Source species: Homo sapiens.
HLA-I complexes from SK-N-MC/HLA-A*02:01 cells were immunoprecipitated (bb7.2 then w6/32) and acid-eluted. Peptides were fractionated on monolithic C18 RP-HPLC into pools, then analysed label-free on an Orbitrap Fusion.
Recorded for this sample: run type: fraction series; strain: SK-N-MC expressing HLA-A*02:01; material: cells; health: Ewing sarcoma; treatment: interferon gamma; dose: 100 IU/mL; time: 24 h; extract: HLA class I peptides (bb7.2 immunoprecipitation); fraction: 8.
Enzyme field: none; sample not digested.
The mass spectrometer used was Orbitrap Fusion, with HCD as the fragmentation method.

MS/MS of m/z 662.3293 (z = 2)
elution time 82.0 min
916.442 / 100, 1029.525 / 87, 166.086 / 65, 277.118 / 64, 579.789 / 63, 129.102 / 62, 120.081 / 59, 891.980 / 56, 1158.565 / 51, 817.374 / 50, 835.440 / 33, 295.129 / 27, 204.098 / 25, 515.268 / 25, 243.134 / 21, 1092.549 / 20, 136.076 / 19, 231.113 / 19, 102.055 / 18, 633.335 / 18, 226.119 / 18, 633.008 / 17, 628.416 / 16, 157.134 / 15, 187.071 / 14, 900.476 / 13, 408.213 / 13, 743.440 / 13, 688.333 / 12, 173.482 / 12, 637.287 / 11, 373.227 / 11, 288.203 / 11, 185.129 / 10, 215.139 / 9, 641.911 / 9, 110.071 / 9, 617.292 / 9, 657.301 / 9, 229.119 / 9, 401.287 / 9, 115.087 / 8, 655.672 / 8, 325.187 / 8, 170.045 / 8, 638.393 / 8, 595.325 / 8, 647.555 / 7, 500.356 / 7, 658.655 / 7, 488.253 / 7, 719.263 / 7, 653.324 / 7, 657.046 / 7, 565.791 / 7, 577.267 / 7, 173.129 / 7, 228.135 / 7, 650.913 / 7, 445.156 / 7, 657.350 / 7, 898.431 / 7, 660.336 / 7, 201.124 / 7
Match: KMIDEAEVLEF
Estimated confidence: 0.99
PTMs: none
Mass error: +0.9 ppm
Intensity explained: 56%
Species: Homo sapiens
Measured neutral mass: 1322.644 Da
Residues the ladder does not order: K1-I3
Annotated peaks: 102.055 (imm E), 120.081 (imm F), 166.086 (y1), 201.124 (int ID-CO), 215.139 (int LE-CO), 229.119 (int ID), 243.134 (int LE), 277.118 (y2-H2O), 295.129 (y2), 373.227 (b3), 408.213 (y3), 445.156 (int DEAE), 488.253 (b4), 515.268 (b9 2+), 579.789 (b10 2+), 617.292 (b5), 653.324 (precursor-H2O 2+), 660.336 (a6), 688.333 (b6), 817.374 (b7), 898.431 (b8-H2O), 916.442 (b8), 1029.525 (b9), 1158.565 (b10)